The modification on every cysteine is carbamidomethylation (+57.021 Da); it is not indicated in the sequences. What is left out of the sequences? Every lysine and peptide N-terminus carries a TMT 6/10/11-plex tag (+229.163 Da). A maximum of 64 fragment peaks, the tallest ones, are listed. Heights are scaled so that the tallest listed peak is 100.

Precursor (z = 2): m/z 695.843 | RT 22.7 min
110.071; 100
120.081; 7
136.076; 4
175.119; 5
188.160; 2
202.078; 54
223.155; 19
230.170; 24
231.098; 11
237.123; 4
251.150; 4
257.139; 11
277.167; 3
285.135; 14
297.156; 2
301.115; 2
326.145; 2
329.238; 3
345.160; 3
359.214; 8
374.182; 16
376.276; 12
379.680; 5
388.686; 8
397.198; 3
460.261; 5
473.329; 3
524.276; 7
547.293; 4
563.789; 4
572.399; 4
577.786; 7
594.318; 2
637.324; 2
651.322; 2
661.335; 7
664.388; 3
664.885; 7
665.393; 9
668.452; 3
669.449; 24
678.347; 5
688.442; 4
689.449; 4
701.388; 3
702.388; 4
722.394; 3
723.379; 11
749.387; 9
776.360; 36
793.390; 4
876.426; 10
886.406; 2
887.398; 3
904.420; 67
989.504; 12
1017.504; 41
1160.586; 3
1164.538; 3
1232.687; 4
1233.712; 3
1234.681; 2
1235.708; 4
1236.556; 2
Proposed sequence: ETSNDQIHFA [secure]
Elemental formula: C57[13C]4H92N15[15N]O21
Theoretical neutral mass: 1389.6727 Da
Bonds covered: 9 of 9
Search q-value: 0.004
Order not fixed by the main ion series: none
Labelled peaks:
| m/z | ion |
|---|---|
| 237.12 | y2 |
| 374.18 | y3 |
| 359.21 | b1 |
| 460.26 | b2 |
| 547.29 | b3 |
| 661.34 | b4 |
| 776.36 | b5 |
| 904.42 | b6 |
| 1017.50 | b7 |
| 577.79 | b8++ |
| 651.32 | b9++ |
| 886.41 | b6-H2O |
| 887.40 | b6-NH3 |
| 876.43 | a6 |
| 989.50 | a7 |
| 223.16 | int(IH-CO) |
| 251.15 | int(IH) |
| 257.14 | int(HF-CO) |
| 285.14 | int(HF) |
| 110.07 | H immonium |
| 120.08 | F immonium |
| 230.17 | whole tag |

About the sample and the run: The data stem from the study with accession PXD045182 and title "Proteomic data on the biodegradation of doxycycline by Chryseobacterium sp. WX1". Sample species: Chryseobacterium sp. P567. Sample conditions: strain: WX1; material: cells; time: 24 h; medium: doxycycline degradation medium. The enzyme used for digestion was trypsin. How were the spectra acquired? On Orbitrap Exploris 480, using HCD.